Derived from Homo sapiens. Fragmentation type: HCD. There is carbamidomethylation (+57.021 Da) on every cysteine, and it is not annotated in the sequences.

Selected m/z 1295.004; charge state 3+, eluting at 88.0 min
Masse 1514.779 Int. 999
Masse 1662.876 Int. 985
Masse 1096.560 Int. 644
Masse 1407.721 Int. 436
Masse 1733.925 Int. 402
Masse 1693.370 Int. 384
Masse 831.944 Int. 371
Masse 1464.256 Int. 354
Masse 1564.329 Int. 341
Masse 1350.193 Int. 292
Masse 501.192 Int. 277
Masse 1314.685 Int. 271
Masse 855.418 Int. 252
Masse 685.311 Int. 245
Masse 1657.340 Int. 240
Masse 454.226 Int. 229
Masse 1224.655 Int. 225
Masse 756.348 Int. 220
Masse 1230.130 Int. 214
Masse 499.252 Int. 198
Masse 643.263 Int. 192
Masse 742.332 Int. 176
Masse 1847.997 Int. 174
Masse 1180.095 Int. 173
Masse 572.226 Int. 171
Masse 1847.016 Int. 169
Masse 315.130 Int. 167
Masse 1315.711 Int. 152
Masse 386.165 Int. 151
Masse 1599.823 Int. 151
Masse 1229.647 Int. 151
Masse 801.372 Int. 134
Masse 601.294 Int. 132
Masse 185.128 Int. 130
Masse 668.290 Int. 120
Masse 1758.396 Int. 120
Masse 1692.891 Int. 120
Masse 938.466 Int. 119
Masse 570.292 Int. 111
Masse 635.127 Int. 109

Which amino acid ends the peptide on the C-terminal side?
Lysine, symbol K.

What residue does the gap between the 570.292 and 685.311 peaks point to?
The interval measures 115.019 and matches aspartate (D), residue mass 115.027.

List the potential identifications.
IAANEADAVTLDAGLVYDAYLAPNNLKPVVAEFYGSK, almost certain

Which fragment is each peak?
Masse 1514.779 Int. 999 y(28)++
Masse 1662.876 Int. 985 y(15)+
Masse 1096.560 Int. 644 y(10)+
Masse 1407.721 Int. 436 y(26)++
Masse 1733.925 Int. 402 y(16)+
Masse 1693.370 Int. 384 ?
Masse 831.944 Int. 371 y(15)++
Masse 1464.256 Int. 354 y(27)++
Masse 1564.329 Int. 341 y(29)++
Masse 1350.193 Int. 292 y(25)++
Masse 501.192 Int. 277 ?
Masse 1314.685 Int. 271 y(24)++
Masse 855.418 Int. 252 b(9)+
Masse 685.311 Int. 245 b(7)+
Masse 1657.340 Int. 240 y(31)++
Masse 454.226 Int. 229 y(4)+
Masse 1224.655 Int. 225 y(11)+
Masse 756.348 Int. 220 b(8)+
Masse 1230.130 Int. 214 ?
Masse 499.252 Int. 198 b(5)+
Masse 643.263 Int. 192 ?
Masse 742.332 Int. 176 ?
Masse 1847.997 Int. 174 ?
Masse 1180.095 Int. 173 y(21)++
Masse 572.226 Int. 171 ?
Masse 1847.016 Int. 169 y(17)+
Masse 315.130 Int. 167 internal ANE
Masse 1315.711 Int. 152 ?
Masse 386.165 Int. 151 internal AANE
Masse 1599.823 Int. 151 y(30)++
Masse 1229.647 Int. 151 y(22)++
Masse 801.372 Int. 134 y(7)+
Masse 601.294 Int. 132 y(5)+
Masse 185.128 Int. 130 b(2)+
Masse 668.290 Int. 120 b(7)-NH3+
Masse 1758.396 Int. 120 ?
Masse 1692.891 Int. 120 y(32)++
Masse 938.466 Int. 119 b(10)-H2O+
Masse 570.292 Int. 111 b(6)+
Masse 635.127 Int. 109 ?